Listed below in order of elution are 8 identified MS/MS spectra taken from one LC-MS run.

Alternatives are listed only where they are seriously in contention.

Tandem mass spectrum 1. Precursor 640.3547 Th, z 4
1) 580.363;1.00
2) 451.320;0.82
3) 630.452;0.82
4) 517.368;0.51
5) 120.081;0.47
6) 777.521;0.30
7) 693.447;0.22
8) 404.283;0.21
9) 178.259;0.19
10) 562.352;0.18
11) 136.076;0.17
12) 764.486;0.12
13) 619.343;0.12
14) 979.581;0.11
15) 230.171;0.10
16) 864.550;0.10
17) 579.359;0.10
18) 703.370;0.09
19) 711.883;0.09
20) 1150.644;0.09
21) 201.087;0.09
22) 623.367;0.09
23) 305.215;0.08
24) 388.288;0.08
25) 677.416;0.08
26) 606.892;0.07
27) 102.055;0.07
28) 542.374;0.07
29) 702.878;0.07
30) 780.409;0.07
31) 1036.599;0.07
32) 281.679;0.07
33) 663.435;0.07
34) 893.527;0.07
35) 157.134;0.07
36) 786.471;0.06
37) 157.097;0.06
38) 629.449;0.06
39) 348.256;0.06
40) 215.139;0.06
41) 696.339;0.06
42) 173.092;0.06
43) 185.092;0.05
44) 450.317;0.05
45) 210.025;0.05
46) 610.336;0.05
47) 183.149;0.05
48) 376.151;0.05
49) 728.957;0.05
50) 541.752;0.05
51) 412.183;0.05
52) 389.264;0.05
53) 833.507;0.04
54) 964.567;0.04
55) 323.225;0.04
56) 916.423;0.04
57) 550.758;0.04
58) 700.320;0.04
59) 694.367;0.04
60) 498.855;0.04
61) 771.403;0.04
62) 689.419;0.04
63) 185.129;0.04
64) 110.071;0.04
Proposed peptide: [TMTpro]-VLLFSDGNSQGATAEAIEK[TMTpro]
Estimated probability: 99%
Fragment ions: y2 = 580.363, y1 = 451.320, b3 = 630.452, b2 = 517.368, F immonium = 120.081, b4 = 777.521, y3 = 693.447, b1 = 404.283, y2-18 = 562.352, y4 = 764.486, b6 = 979.581, b5 = 864.550, b8 = 1150.644, int. AE = 201.087, whole tag = 305.215, E immonium = 102.055, b7 = 1036.599, y2-18^2 = 281.679, y5 = 893.527, int. AI-28 = 157.134, int. AT = 173.092, y6 = 964.567, int. AI = 185.129

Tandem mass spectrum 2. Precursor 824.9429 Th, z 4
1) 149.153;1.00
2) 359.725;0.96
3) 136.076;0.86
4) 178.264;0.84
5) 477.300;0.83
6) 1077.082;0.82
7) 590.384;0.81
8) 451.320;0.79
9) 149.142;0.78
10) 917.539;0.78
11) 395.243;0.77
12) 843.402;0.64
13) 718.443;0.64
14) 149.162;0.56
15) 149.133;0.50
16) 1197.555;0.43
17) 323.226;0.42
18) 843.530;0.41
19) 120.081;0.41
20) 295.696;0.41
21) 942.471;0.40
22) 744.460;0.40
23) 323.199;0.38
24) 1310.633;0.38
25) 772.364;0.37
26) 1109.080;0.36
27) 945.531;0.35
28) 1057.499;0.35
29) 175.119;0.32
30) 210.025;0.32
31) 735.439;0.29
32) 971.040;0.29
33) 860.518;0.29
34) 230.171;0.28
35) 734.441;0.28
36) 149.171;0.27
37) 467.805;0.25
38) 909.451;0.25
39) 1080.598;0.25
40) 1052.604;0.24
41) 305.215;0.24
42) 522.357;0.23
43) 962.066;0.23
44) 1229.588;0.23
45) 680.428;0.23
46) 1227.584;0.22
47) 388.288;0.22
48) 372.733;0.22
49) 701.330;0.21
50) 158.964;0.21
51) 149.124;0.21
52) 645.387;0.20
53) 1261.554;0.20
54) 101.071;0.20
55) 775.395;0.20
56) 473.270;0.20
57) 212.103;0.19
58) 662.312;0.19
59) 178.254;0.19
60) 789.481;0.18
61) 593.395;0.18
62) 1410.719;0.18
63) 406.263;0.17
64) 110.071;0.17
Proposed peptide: [TMTpro]-TAIQAAGYPDK[TMTpro]VVIGM[Oxidation]DVAASEFYR
Estimated probability: 99%
Fragment ions: Y immonium = 136.076, b2 = 477.300, y17-64^2 = 1077.082, b3 = 590.384, b7 = 917.539, y7 = 843.402, b4 = 718.443, y11-64 = 1197.555, int. PDK[TMTpro]VV = 843.530, F immonium = 120.081, y8 = 942.471, int. PDK[TMTpro]V = 744.460, y12-64 = 1310.633, y6 = 772.364, y17^2 = 1109.080, y9 = 1057.499, y1 = 175.119, b6 = 860.518, b8 = 1080.598, a8 = 1052.604, whole tag = 305.215, b13^2 = 962.066, y5 = 701.330, int. PDK[TMTpro] = 645.387, y11 = 1261.554, Q immonium = 101.071, b5 = 789.481, b1 = 406.263

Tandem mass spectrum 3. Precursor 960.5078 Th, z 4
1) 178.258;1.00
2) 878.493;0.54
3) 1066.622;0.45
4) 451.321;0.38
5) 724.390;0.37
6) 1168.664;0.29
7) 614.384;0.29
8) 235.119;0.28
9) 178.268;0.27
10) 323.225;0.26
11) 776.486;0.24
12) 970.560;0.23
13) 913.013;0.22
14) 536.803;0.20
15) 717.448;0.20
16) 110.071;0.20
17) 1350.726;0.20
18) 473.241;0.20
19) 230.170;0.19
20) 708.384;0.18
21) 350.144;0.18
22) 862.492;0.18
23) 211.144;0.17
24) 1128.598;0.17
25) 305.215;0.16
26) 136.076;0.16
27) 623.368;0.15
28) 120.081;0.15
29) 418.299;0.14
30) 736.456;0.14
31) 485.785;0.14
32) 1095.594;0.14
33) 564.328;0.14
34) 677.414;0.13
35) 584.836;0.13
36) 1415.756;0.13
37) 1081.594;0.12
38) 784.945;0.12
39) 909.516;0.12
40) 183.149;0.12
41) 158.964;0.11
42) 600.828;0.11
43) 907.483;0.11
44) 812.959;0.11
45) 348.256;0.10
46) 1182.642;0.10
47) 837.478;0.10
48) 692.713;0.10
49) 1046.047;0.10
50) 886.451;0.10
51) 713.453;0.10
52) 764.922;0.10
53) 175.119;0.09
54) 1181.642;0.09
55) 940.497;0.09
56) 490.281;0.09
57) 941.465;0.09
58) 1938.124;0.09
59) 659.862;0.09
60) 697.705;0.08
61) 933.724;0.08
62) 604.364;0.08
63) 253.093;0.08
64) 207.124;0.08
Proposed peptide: [TMTpro]-EGLLSM[Oxidation]ANAGPNTNGSQFFITTVPTPHLDGK[TMTpro]
Estimated probability: 90%
Fragment ions: y1 = 451.321, y8 = 1168.664, y6 = 970.560, b4 = 717.448, H immonium = 110.071, whole tag = 305.215, y3 = 623.368, F immonium = 120.081, y4 = 736.456, y6^2 = 485.785, y8^2 = 584.836, y19^2 = 1182.642, b3 = 604.364
Likely also present: [TMTpro]-IGSTTNPFLDIPHDPNAAVYK[TMTpro], charge 3, m/z 960.19; its peaks: y2 = 614.384, y3 = 713.453, b6 = 878.493, y7 = 1066.622, y8 = 1181.642, b10 = 1350.726, y10 = 1415.756

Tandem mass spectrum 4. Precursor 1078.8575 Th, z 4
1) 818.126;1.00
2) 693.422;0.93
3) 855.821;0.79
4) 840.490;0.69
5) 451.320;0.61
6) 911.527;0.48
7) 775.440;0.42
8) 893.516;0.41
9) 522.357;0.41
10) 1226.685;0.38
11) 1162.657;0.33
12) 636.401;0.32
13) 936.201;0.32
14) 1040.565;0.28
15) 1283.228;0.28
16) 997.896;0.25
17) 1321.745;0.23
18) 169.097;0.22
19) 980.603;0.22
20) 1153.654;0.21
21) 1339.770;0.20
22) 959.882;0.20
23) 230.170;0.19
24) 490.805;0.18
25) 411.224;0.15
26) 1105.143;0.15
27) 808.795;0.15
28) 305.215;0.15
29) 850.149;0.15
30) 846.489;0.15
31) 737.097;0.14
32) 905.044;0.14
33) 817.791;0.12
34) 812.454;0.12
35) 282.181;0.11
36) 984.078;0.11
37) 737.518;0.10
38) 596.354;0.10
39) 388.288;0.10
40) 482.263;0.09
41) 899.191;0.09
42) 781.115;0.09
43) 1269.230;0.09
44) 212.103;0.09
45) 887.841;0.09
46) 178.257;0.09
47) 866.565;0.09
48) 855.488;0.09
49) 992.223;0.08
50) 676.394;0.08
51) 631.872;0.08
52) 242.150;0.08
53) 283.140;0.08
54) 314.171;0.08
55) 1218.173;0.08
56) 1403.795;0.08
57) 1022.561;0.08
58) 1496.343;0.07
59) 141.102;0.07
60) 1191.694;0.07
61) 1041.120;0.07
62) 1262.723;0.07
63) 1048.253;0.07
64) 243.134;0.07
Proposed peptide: [TMTpro]-K[TMTpro]ENPNANK[TMTpro]GTLEDQIIQANPALEAFGNAK[TMTpro]
Estimated probability: 99%
Fragment ions: b14^3 = 818.126, y4 = 693.422, b15^3 = 855.821, y5 = 840.490, y1 = 451.320, y6 = 911.527, b13^3 = 775.440, b16^3 = 893.516, y2 = 522.357, b14^2 = 1226.685, b13^2 = 1162.657, y3 = 636.401, b17^3 = 936.201, y7 = 1040.565, b15^2 = 1283.228, b19^3 = 997.896, y10 = 1321.745, int. PA = 169.097, b3 = 980.603, y8 = 1153.654, b16^2 = 1339.770, b18^3 = 959.882, b3^2 = 490.805, int. PALE = 411.224, b12^2 = 1105.143, whole tag = 305.215, b12^3 = 737.097, b8^2 = 905.044, int. PAL = 282.181, b10^2 = 984.078, b1 = 737.518, b5^2 = 596.354, int. PALEA = 482.263, int. NP = 212.103, b2 = 866.565, y4-17 = 676.394, b6^2 = 631.872, int. QI = 242.150, int. PNA = 283.140, int. ALE = 314.171, b14-17^2 = 1218.173, b17^2 = 1403.795, y7-18 = 1022.561, b19^2 = 1496.343, int. PA-28 = 141.102, b5 = 1191.694, int. LE = 243.134

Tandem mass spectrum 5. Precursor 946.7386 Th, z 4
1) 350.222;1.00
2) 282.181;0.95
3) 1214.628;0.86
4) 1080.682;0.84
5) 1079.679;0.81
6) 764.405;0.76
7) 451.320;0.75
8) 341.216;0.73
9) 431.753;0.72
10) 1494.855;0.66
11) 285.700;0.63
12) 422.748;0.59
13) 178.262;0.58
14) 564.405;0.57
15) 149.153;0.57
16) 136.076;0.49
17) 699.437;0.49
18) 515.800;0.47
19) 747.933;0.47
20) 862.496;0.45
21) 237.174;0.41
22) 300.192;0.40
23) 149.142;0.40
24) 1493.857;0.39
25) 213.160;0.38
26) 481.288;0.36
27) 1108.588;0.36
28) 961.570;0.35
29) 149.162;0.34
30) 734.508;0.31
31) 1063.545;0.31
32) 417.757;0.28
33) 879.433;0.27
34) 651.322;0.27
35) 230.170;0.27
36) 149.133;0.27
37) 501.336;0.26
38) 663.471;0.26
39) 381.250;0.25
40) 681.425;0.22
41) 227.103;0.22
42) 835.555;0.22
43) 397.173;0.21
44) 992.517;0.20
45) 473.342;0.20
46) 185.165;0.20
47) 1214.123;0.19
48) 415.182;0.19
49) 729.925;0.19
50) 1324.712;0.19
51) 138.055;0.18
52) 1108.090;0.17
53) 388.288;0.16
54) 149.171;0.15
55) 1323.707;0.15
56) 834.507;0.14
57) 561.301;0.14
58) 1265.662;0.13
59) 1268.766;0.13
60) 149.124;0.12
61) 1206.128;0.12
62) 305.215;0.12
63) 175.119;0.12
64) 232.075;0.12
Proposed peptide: [TMTpro]-M[Oxidation]LPTYVC[Carbamidomethyl]ATPDGTEK[TMTpro]GDFLALDLGGTNFR
Estimated probability: 85%
Next best: something unlisted 15%
Fragment ions: y7 = 764.405, Y immonium = 136.076, b4-64 = 699.437, b5-64 = 862.496, y18^2 iso1 = 1108.588, b6-64 = 961.570, y10 = 1063.545, y8 = 879.433, y6 = 651.322, b2-64 = 501.336, y9 = 992.517, y20^2 = 1214.123, y12 iso1 = 1324.712, y18^2 = 1108.090, y12 = 1323.707, whole tag = 305.215, y1 = 175.119

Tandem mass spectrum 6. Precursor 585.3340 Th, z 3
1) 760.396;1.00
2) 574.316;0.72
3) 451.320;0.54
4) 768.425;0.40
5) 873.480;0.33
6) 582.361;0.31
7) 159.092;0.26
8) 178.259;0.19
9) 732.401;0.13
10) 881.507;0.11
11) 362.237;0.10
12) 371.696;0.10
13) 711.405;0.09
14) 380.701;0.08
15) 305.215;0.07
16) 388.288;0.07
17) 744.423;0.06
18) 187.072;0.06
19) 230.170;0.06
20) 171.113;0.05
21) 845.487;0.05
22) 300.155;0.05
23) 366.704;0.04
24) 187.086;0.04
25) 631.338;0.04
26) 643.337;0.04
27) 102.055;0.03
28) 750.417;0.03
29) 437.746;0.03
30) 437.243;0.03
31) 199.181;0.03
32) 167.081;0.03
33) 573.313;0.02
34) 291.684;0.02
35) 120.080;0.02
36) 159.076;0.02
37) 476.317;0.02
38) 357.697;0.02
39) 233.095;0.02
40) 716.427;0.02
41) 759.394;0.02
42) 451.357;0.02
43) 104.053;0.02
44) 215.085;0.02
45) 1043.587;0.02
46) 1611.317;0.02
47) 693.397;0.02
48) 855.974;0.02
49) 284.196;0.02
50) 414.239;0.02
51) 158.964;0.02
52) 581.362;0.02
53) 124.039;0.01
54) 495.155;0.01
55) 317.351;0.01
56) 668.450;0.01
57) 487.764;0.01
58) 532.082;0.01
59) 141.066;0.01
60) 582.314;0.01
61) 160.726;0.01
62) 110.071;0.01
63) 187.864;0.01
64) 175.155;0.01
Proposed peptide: [TMTpro]-GPDWILGEMK[TMTpro]
Estimated probability: 99%
Fragment ions: b4 = 760.396, b3 = 574.316, y1 = 451.320, y4 = 768.425, b5 = 873.480, y2 = 582.361, W immonium = 159.092, a4 = 732.401, y5 = 881.507, b1 = 362.237, y3 = 711.405, whole tag = 305.215, int. GE = 187.072, int. LG = 171.113, a5 = 845.487, int. LGE = 300.155, E immonium = 102.055, y4-18 = 750.417, y2^2 = 291.684, int. GE-28 = 159.076, M immonium = 104.053, b7 = 1043.587, y3-18 = 693.397, int. ILG = 284.196

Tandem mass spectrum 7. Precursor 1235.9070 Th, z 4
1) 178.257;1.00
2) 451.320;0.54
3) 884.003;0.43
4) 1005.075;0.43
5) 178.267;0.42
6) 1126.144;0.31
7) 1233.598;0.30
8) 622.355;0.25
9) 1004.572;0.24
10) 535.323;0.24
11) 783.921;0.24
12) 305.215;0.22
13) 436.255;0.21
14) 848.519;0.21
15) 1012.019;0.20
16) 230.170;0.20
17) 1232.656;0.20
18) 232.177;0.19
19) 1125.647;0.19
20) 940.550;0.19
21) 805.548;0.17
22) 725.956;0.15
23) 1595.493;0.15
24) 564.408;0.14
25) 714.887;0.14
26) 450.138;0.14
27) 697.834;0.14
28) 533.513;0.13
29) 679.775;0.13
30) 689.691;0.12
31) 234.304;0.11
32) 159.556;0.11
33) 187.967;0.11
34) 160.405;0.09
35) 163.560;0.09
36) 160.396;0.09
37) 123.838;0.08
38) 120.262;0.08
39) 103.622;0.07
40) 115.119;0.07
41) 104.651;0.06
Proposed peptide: [TMTpro]-MVSLLQEK[TMTpro]NDLQLQVQAEQDNLNDAEERC[Carbamidomethyl]DQLIK[TMTpro]
Estimated probability: 90%
Fragment ions: y1 = 451.320, b10^2 = 884.003, b12^2 iso1 = 1005.075, b3 = 622.355, b12^2 = 1004.572, b2 = 535.323, whole tag = 305.215, b1 = 436.255, b5 = 848.519, b11^2 = 940.550, y4 = 805.548, y2 = 564.408

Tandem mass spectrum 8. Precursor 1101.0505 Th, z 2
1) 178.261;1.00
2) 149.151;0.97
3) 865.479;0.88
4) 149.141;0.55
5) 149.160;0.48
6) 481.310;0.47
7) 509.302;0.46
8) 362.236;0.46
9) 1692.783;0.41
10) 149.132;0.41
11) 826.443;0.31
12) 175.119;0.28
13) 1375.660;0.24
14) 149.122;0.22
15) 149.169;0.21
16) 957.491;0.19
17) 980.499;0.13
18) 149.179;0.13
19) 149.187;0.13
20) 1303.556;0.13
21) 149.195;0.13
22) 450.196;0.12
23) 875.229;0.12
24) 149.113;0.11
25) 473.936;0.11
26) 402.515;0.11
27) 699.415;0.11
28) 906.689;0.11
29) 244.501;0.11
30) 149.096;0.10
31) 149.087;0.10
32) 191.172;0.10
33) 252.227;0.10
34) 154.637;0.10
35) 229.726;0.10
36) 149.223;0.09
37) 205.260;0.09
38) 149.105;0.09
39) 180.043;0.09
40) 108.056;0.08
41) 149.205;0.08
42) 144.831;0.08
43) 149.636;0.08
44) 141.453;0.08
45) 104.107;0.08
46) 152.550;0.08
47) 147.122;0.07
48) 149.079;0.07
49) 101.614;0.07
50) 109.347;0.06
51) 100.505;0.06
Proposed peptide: [TMTpro]-GFPGYMYTDLATIYER
Estimated probability: 90%
Fragment ions: y7 = 865.479, a2 = 481.310, b2 = 509.302, b1 = 362.236, y14 = 1692.783, b5 = 826.443, y1 = 175.119, y11 = 1375.660, b6 = 957.491, y8 = 980.499, y3-17 = 450.196

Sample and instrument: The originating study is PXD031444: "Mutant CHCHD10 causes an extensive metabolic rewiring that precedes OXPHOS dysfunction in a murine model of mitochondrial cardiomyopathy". The biological source of the sample is Mus musculus. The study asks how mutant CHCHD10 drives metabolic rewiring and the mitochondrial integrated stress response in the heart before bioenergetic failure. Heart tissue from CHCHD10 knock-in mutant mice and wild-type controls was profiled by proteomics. Experimental condition: material: heart. enzyme=trypsin. Data were collected with HCD fragmentation on Orbitrap Fusion Lumos.